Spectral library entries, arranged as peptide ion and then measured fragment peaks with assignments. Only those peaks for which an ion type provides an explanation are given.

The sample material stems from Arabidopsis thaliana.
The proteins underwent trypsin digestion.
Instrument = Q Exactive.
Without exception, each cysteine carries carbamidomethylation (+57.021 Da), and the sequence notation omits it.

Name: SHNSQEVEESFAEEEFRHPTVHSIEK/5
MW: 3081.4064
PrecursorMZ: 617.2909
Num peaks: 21
426.172 9 b4
455.759 19 y8 2+
476.270 8 y4
554.229 29 b5
652.664 25 y16 3+
665.257 17 b6-H2O
683.281 80 b6
724.682 27 y18 3+
740.387 7 y12 2+
767.700 27 y19 3+
782.345 18 b7
804.913 23 y13 2+
860.935 13 y14-NH3 2+
869.440 50 y14 2+
896.444 9 y15-NH3 2+
904.951 100 y15 2+
910.485 15 y8
978.485 37 y16 2+
1012.987 8 y17-H2O 2+
1022.002 62 y17 2+
1077.502 8 y18-H2O 2+
ID confidence: 0.99

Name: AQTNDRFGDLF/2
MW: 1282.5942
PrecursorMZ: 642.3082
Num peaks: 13
494.220 6 b9-H2O 2+
597.785 4 y10-H2O 2+
633.301 3 precursor-H2O 2+
686.318 4 b6
754.390 9 y6
869.423 6 y7
983.463 19 y8
987.430 8 b9-H2O
1005.441 50 b9
1066.496 7 y9-H2O
1084.510 100 y9
1118.525 9 b10
1195.545 8 y10-NH3
ID confidence: 0.99

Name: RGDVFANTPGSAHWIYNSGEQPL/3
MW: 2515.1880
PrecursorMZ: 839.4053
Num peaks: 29
575.286 4 b5
646.331 6 b6
655.820 41 b13 2+
739.849 4 b14-H2O 2+
748.860 46 b14 2+
760.380 11 b7
796.390 3 b15-H2O 2+
805.401 48 b15 2+
833.431 7 a8
843.402 2 b8-H2O
861.427 24 b8
886.936 24 b16 2+
943.955 26 b17 2+
978.459 10 b18-H2O 2+
987.465 17 b18 2+
1006.975 15 b19-H2O 2+
1015.981 18 b19 2+
1071.490 16 b20-H2O 2+
1080.502 73 b20 2+
1102.524 4 b11
1135.520 26 b21-H2O 2+
1144.532 100 b21 2+
1173.568 37 b12
1282.628 6 a13
1310.629 39 b13
1468.709 5 a14
1496.712 18 b14
1581.793 10 a15
1609.783 23 b15
ID confidence: 0.99

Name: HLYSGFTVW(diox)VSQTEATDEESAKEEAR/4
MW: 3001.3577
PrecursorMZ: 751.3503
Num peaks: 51
394.691 11 b7-H2O 2+
403.694 6 b7 2+
414.216 6 b3
444.228 9 b8-H2O 2+
504.242 13 y4
524.747 7 y9 2+
553.259 7 b9-H2O 2+
558.263 11 b5
562.266 6 b9 2+
582.263 8 y10 2+
632.333 14 y5
632.790 15 y11 2+
668.312 38 y12 2+
677.346 9 a6
703.374 11 y6
705.342 34 b6
723.828 14 y13-H2O 2+
732.830 39 y13 2+
774.344 11 y14-H2O 2+
783.353 77 y14 2+
788.378 48 b7-H2O
790.413 29 y7
806.386 52 b7
838.368 37 y15-H2O 2+
847.383 17 y15 2+
881.894 34 y16-H2O 2+
887.448 20 b8-H2O
890.900 100 y16 2+
905.455 35 b8
919.453 25 y8
931.425 14 y17-H2O 2+
940.432 30 y17 2+
1031.460 9 y9-NH3
1040.956 18 y18-NH3 2+
1048.488 44 y9
1049.460 14 y18 2+
1095.523 7 a9
1099.000 9 y19 2+
1105.512 8 b9-H2O
1123.524 73 b9
1163.520 54 y10
1222.594 16 b10
1246.560 6 y11-H2O
1264.570 75 y11
1291.606 7 b11-H2O
1309.628 7 b11
1317.597 9 y12-H2O
1335.608 66 y12
1446.632 9 y13-H2O
1464.649 41 y13
1565.700 42 y14
ID confidence: 0.90